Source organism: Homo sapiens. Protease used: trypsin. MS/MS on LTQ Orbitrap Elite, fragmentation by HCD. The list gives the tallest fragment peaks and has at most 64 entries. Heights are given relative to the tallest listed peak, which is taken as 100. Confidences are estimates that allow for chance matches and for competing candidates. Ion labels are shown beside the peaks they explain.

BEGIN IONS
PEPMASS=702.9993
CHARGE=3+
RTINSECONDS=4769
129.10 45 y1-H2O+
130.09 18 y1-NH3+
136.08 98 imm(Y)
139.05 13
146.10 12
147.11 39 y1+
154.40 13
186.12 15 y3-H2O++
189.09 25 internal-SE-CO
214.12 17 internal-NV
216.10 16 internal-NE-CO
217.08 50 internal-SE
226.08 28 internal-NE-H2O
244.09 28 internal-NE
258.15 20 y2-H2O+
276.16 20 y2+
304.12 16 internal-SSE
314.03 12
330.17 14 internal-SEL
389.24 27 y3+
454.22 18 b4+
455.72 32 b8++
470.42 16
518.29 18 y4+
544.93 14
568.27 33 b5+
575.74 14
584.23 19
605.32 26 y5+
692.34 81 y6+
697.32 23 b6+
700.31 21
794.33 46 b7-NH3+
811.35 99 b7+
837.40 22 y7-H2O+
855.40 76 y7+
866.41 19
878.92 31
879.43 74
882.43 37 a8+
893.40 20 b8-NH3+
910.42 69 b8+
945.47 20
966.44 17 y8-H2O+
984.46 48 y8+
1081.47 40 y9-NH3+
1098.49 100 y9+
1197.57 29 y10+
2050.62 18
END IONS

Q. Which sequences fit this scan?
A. [Gln->pyro-Glu]-QVKDNENVVNEYSSELEK [very strong]

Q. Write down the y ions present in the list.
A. y1, y2, y3, y4, y5, y6, y7, y8, y9 and y10.

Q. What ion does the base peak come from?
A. m/z 1098.49 is assigned as y9+, that is, the last 9 residues (NEYSSELEK), charge 1+.